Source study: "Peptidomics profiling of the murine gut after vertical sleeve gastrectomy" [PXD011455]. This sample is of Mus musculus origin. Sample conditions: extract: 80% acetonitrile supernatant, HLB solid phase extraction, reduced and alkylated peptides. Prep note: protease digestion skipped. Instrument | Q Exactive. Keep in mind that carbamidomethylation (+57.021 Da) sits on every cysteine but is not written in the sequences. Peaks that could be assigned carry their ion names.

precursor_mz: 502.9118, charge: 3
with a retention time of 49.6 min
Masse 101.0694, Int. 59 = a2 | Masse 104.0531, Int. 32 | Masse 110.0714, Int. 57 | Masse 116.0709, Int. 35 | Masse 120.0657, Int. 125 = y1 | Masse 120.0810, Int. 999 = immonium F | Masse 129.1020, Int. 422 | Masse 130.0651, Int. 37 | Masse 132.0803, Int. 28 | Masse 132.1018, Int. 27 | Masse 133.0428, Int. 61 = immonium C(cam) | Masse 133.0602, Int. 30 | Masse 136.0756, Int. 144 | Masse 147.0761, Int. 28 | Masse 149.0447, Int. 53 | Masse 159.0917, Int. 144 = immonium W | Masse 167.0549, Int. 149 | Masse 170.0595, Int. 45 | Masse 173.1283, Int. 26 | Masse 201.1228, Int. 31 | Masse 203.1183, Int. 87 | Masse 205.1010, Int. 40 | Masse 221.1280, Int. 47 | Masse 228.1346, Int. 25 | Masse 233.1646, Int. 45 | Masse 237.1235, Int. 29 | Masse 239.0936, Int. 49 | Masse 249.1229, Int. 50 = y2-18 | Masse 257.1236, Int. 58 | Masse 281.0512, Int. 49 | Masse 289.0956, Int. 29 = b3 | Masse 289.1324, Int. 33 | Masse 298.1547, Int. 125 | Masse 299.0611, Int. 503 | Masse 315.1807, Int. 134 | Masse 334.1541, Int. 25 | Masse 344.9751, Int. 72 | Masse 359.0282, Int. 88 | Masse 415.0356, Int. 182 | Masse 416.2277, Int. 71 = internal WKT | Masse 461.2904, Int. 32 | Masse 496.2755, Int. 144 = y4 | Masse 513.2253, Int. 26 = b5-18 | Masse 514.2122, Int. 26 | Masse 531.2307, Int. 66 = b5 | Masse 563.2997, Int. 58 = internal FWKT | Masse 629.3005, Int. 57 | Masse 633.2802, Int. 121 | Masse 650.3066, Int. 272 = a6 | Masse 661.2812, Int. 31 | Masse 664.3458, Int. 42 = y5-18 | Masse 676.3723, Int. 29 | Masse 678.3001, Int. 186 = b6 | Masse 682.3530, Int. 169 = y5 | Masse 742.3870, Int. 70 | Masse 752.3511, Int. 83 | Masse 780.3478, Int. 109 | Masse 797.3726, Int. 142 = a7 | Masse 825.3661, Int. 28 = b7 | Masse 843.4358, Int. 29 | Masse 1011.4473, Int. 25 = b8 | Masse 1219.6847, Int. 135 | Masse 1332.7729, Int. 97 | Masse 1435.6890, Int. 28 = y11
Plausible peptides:
1. AGCKNFFWKTFT (almost certain)
Mods: only the fixed ones
Molecular formula: C72H99N17O17S
Error: +0.7 ppm
Explained intensity: 43%
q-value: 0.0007
Protein match: Somatostatin (Sst, P60041)
Species: Mus musculus
Order not fixed by the main ion series: G2-C3, K4-N5, K9-F11